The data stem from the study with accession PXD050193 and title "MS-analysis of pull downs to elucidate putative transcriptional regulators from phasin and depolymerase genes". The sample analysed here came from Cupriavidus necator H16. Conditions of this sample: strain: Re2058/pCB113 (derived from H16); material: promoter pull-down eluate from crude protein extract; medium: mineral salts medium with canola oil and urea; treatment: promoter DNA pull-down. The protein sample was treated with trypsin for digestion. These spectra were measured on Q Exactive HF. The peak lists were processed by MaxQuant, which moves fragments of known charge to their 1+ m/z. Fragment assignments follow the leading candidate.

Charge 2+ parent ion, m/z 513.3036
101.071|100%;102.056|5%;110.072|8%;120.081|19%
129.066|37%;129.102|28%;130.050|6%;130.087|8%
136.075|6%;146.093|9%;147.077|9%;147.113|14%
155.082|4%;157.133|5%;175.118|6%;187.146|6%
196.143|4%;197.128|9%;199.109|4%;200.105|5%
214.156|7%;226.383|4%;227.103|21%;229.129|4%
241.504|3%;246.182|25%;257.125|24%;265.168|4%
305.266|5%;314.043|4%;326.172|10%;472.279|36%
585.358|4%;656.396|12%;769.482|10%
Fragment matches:
  147.113 y1+
  246.182 y2+
  472.279 y4+
  585.358 y5+
  656.396 y6+
  769.482 y7+
  129.066 b2+
  257.125 b3+
  129.102 y1-H2O+
  130.087 y1-NH3+
  101.071 a2+
  229.129 a3+
  199.109 PE-CO internal
  200.105 AQ internal
  227.103 PE internal
  326.172 PEV internal
  102.056 imm E
Shortlist: {"GAQIALPEVK": "99%"}
Formula: C46H80N12O14
Mass error: +0.9 ppm
Explained intensity: 75%
From protein: 3-hydroxyacyl-CoA dehydrogenase (H16_A1526, Q0KBG3)
Location: 118-127
Species: Cupriavidus necator
Neutral mass: 1024.593 Da
Residues the ladder does not order: G1-A2, P7-E8